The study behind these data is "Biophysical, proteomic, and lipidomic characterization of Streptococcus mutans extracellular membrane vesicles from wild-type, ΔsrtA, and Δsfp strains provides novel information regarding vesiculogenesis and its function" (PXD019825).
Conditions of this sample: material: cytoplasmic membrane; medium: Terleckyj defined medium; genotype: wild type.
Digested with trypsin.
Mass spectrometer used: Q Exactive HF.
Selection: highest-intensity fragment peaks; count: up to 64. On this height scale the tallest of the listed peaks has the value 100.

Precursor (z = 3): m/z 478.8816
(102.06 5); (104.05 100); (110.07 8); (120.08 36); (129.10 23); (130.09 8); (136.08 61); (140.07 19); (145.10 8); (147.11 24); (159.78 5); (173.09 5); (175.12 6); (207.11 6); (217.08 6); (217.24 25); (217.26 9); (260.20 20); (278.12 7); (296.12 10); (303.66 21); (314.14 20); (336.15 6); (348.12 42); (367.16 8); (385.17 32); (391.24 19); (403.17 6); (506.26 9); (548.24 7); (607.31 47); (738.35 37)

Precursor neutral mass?
A neutral mass of 1433.623 Da follows from (m/z − 1.00728) × 3.

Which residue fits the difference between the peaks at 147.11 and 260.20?
Observed difference: 113.09. Matching residue: leucine or isoleucine (L/I). Residue mass: 113.08.

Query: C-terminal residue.
Lysine [K].

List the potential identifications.
ETTAYMMTDMLK
Conf.: 99%
Competing matches: none close

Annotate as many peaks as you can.
immonium M 104.05, immonium Y 136.08, y(5) 607.31, internal-MTD 348.12, y(6) 738.35, b(4)-H2O 385.17, y(1) 147.11, y(1)-H2O 129.10, b(3)-H2O 314.14, y(2) 260.20, y(3) 391.24, y(4) 506.26, y(1)-NH3 130.09, internal-TA-CO 145.10, b(5)-H2O 548.24, internal-TAY 336.15, internal-TD 217.08, internal-TA 173.09, a(1) 102.06

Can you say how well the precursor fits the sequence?
The m/z should be 478.8820 in theory, so the error is -0.8 ppm.

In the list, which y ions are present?
y1, y2, y3, y4, y5 and y6.

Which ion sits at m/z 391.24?
The signal at m/z 391.24 corresponds to y(3), namely the last 3 residues (MLK), charge 1+.